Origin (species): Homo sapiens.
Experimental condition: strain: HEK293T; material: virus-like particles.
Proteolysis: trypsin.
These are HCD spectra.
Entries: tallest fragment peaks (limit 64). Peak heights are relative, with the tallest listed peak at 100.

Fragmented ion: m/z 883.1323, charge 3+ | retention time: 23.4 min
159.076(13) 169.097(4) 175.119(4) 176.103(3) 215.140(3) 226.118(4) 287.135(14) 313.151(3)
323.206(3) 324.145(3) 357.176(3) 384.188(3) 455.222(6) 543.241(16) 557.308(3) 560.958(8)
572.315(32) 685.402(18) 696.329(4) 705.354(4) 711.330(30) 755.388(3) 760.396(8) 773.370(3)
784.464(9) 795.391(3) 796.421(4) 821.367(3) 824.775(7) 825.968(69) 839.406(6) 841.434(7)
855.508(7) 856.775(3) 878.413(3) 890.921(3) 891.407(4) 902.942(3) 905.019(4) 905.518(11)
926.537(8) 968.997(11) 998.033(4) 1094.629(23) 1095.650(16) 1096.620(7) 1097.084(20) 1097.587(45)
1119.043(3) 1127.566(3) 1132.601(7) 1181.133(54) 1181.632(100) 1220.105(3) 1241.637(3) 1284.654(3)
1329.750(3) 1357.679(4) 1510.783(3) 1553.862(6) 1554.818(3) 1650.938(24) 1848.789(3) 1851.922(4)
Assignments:
| m/z | ion |
|---|---|
| 159.076 | b2 |
| 169.097 | int(PA) |
| 175.119 | y1 |
| 226.118 | int(QP) |
| 287.135 | b3 |
| 323.206 | int(PPK) |
| 357.176 | int(APTS) |
| 384.188 | b4 |
| 455.222 | b5 |
| 543.241 | int(PTSAAD) |
| 557.308 | int(PPKSF) |
| 572.315 | y6 |
| 685.402 | y7 |
| 784.464 | y8 |
| 825.968 | y17^2 |
| 855.508 | y9 |
| 926.537 | y10 |
| 998.033 | y21^2 |
| 1094.629 | y12 |
| 1097.084 | y23^2 |
| 1097.587 | y23^2 M+1 |
| 1132.601 | y24^2 |
| 1181.133 | y25^2 |
| 1181.632 | y25^2 M+1 |
| 1553.862 | y16 |
| 1650.938 | y17 |
Rank 1: SAQPAPTSAADPPKSFPAAAVLPTGAAR, 0.99
Modifications: none
Precursor mass error: -0.6 ppm
Matched intensity: 71%
Protein match: Vacuolar protein sorting-associated protein 37D (VPS37D, Q86XT2)
Location: 178-205
Taxon: Homo sapiens
Observed mass: 2646.375 Da
Order not shown by the fragments: S1-A2, P6-T7, S8-D11, P13-F16, P17-A18, P23-A27